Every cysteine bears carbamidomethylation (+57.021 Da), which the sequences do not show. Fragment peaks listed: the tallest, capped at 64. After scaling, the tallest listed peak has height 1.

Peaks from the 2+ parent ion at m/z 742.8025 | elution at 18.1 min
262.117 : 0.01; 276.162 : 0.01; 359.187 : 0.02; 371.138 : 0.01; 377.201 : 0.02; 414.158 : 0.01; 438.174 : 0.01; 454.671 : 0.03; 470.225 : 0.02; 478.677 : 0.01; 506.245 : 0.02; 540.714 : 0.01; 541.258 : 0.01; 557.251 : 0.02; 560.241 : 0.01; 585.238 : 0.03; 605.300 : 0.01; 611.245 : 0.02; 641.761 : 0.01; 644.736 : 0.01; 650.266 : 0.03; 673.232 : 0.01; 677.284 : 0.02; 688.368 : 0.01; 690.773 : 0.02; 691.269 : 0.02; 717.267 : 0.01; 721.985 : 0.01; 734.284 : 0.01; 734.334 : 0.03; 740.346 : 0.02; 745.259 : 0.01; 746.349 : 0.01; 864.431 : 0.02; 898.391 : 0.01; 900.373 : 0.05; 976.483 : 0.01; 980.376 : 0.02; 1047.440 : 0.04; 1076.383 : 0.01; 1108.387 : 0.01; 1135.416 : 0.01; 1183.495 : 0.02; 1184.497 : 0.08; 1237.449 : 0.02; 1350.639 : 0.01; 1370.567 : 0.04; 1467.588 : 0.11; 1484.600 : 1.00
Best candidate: NADHFCYAEETK (high, 99%)
PTMs: only the fixed ones; Chemical formula: C63H89N17O23S; Matched intensity: 72%; Cleavages seen: 10 of 11; Source protein: NAD(P)H quinone dehydrogenase 1 (LOC116058759, A0A8D0CMQ0); Position in protein: 62-73; Precursor neutral mass: 1483.590 Da; Order not fixed by the main ion series: T11-K12
Marked peaks: 359.187 (y3-H2O); 377.201 (y3); 438.174 (b4); 454.671 (b7++); 506.245 (y4); 585.238 (b5); 641.761 (y10-NH3++); 650.266 (y10++); 734.284 (parent-NH3++); 740.346 (y6); 745.259 (b6); 900.373 (y7); 1047.440 (y8); 1184.497 (y9); 1237.449 (b10); 1370.567 (y11); 1484.600 (parent)

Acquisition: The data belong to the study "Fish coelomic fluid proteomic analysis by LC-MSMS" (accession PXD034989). The peptides come from proteins digested with trypsin. MS/MS acquired on timsTOF Pro.